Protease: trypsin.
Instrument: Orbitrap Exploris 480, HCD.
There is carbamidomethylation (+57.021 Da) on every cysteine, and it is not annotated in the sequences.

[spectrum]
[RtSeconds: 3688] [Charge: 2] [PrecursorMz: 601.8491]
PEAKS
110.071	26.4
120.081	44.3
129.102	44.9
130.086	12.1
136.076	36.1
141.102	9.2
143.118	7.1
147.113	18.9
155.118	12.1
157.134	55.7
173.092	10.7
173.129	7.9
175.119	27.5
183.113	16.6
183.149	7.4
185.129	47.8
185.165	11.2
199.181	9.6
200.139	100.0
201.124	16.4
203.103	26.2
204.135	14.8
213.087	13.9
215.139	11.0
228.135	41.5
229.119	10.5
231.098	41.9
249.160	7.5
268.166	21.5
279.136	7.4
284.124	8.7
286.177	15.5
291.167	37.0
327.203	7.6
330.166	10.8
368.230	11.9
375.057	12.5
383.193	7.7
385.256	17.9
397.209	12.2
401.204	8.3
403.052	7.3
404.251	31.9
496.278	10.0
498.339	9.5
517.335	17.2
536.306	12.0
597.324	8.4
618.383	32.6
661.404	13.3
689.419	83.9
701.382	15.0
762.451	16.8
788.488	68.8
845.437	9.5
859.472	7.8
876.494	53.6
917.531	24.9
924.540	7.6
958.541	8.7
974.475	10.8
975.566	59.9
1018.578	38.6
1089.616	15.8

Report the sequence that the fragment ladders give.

The precursor m/z of 601.8491 at charge 2+ translates to a neutral mass of 1201.684 Da.

y-ion ladder, read starting at the C-terminus, from H2O plus a proton (19.018):
y1 147.113: +128.095 = K
y2 204.135: +57.022 = G
y3 291.167: +87.032 = S
y4 404.251: +113.084 = L/I
y5 517.335: +113.084 = L/I
y6 618.383: +101.048 = T
y7 689.419: +71.036 = A
y8 788.488: +99.069 = V
y9 917.531: +129.043 = E
y10 1018.578: +101.047 = T
y11 1089.616: +71.038 = A
How far from the last y ion to MH+? 113.07 = L/I

b ladder, read from the N-terminal end, beginning with a proton (1.007):
b2 185.129: +184.122 = a mass that would fit A + L/I
b3 286.177: +101.048 = T

We match the spectrum to LATEVATILSGK, calculated mass 1201.692 Da. These steps cannot tell L from I.

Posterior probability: 90%
Identified fragments: y1 at 147.113 | y2 at 204.135 | y3 at 291.167 | y4 at 404.251 | y5 at 517.335 | y6 at 618.383 | y7 at 689.419 | y8 at 788.488 | y9 at 917.531 | y10 at 1018.578 | y11 at 1089.616 | b2 at 185.129 | b3 at 286.177 | y1-H2O at 129.102 | y1-NH3 at 130.086 | y11-H2O^2+ at 536.306 | b3-H2O at 268.166 | b4-H2O at 397.209 | b5-H2O at 496.278 | a2 at 157.134 | internal-TEV at 330.166 | internal-ATEV at 401.204